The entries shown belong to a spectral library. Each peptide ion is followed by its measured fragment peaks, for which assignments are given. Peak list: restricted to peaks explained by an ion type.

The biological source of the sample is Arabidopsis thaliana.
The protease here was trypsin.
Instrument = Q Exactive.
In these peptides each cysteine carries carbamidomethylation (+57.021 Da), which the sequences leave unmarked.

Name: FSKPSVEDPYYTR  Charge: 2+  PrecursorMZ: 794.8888
613.793[0.06][y_10^2]  677.837[0.07][y_11^2]  699.350[0.37][y_5]  814.372[0.03][y_6]  890.429[0.03][b_8]  943.417[0.04][y_7]
1042.491[0.05][y_8]  1129.517[0.10][y_9]  1226.575[1.00][y_10]
Confidence: 99%

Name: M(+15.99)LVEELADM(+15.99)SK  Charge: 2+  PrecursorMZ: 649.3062
496.214[0.15][y_4]  567.244[0.29][y_5]  680.324[0.26][y_6]  809.378[0.33][y_7]  874.421[0.49][y_8-CH4SO]  938.417[1.00][y_8]
973.485[0.58][y_9-CH4SO]  1037.487[0.82][y_9]
Confidence: 99%